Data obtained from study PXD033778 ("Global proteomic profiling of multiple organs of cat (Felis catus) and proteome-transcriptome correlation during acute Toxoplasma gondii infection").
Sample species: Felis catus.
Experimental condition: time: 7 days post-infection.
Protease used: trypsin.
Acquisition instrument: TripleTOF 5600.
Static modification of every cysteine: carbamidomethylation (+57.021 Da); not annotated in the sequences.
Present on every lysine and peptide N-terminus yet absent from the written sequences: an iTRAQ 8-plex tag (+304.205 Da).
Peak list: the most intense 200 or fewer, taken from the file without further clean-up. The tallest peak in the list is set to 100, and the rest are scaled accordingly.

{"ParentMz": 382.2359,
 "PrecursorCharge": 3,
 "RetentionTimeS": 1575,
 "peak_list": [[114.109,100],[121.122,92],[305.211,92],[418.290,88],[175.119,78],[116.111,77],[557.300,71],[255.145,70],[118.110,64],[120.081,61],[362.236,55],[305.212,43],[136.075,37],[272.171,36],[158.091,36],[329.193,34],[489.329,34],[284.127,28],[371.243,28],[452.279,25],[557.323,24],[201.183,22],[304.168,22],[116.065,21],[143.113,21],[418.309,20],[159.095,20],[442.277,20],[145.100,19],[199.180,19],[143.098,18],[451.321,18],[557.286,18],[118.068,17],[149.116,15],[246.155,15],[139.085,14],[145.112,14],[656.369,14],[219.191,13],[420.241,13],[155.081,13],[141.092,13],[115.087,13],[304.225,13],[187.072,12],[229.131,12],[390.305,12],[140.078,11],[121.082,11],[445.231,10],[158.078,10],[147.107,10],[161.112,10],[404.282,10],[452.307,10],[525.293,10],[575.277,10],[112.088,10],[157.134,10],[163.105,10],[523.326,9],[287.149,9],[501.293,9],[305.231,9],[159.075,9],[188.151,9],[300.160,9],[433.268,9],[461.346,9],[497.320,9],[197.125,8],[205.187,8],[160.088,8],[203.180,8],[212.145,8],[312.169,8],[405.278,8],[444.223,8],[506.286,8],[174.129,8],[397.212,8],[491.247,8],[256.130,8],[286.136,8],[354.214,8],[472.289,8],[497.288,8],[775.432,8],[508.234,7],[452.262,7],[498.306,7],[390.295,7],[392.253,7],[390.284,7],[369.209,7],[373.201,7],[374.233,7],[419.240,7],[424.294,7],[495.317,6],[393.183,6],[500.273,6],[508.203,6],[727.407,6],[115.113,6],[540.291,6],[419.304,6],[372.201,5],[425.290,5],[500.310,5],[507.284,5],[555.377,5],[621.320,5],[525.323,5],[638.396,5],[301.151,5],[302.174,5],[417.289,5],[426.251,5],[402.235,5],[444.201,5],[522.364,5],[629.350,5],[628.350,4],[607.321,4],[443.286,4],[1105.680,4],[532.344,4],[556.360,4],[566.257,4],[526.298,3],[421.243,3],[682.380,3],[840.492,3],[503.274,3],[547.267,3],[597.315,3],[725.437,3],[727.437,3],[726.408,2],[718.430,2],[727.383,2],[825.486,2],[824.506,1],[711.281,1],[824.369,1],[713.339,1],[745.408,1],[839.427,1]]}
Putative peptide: LAVGEVPR
Certainty: confident, 99%
Next best: n/a
Molecular formula: C44[13C]7H89N14[15N]O14
Theoretical neutral mass: 1143.6919 Da
Species: Felis catus
Residues whose order the peaks leave open: none
Peak identities: reporter = 114.109, reporter = 115.113, reporter = 116.111, reporter = 118.110, reporter = 121.122, y1-NH3 = 158.091, y1 = 175.119, y2-NH3 = 255.145, y2 = 272.171, internal VGE = 286.136, intact tag = 305.211, y3-NH3 = 354.214, y3 = 371.243, a1 = 390.305, b1 = 418.290, a2 = 461.346, b2 = 489.329, y4 = 500.273, y5 = 557.300, y6 = 656.369, y7 = 727.407